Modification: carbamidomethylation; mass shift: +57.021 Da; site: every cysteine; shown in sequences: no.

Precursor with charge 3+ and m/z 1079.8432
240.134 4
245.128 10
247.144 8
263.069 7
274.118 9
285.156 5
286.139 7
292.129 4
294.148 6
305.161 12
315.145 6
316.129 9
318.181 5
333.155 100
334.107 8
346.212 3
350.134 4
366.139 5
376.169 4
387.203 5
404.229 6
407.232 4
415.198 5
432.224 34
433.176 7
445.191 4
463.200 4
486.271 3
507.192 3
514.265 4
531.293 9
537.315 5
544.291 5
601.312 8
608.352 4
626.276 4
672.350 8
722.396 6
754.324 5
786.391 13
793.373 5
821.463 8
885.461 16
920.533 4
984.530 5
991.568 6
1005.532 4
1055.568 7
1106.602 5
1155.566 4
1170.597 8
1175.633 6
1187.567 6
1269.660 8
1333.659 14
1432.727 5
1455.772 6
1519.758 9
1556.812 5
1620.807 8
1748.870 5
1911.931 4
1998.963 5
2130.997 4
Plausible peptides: {"NAFVVADM[+15.9949]PFMSYQTSVYDAVVNAGHLM[+15.9949]K": "confident"}
Mods: oxidation on M8 and oxidation on M28
Elemental formula: C144H217N35O44S3
Calculated mass: 3236.4981 Da
Mass error: +3.0 ppm
Explained intensity: 89%
Bonds covered: 21 of 28
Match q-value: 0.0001
Protein: 3-methyl-2-oxobutanoate hydroxymethyltransferase (panB, C7GCJ1)
Position in protein: 79-107
Protein's organism: Roseburia intestinalis
Order not fixed by the main ion series: N1-F3, A6-M8, P9-M11, M28-K29
Fragment ions:
240.134 4 ?
245.128 10 internal-PF
247.144 8 internal-FV
263.069 7 internal-DM[+15.9949]
274.118 9 ?
285.156 5 internal-VNA
286.139 7 internal-VAD
292.129 4 internal-YQ
294.148 6 y2
305.161 12 a3
315.145 6 b3-H2O
316.129 9 b3-NH3
318.181 5 internal-AFV
333.155 100 b3
334.107 8 internal-ADM[+15.9949]
346.212 3 internal-FVV
350.134 4 internal-YDA
366.139 5 ?
376.169 4 internal-PFM
387.203 5 ?
404.229 6 a4
407.232 4 y3
415.198 5 b4-NH3
432.224 34 b4
433.176 7 internal-VADM[+15.9949]
445.191 4 ?
463.200 4 internal-PFMS
486.271 3 ?
507.192 3 internal-DM[+15.9949]PF
514.265 4 b5-NH3
531.293 9 b5
537.315 5 y5-CH4SO
544.291 5 y4
601.312 8 y5
608.352 4 y6-CH4SO
626.276 4 ?
672.350 8 y6
722.396 6 y7-CH4SO
754.324 5 internal-PFMSYQ
786.391 13 y7
793.373 5 ?
821.463 8 y8-CH4SO
885.461 16 y8
920.533 4 y9-CH4SO
984.530 5 y9
991.568 6 y10-CH4SO
1005.532 4 ?
1055.568 7 y10
1106.602 5 y11-CH4SO
1155.566 4 y21-CH4SO++
1170.597 8 y11
1175.633 6 ?
1187.567 6 y21++
1269.660 8 y12-CH4SO
1333.659 14 y12
1432.727 5 y13
1455.772 6 ?
1519.758 9 y14
1556.812 5 y15-CH4SO
1620.807 8 y15
1748.870 5 y16
1911.931 4 y17
1998.963 5 y18
2130.997 4 ?

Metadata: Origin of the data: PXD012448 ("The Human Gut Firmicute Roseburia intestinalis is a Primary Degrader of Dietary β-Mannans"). Derived from Roseburia intestinalis L1-82. Sample details: strain: L1-82; genome: PRJNA30005; medium: YCFA with 0.5% glucose; time: mid-exponential phase. Proteins were subjected to digestion with trypsin. The measurements used Q Exactive as the mass spectrometer and HCD for fragmentation.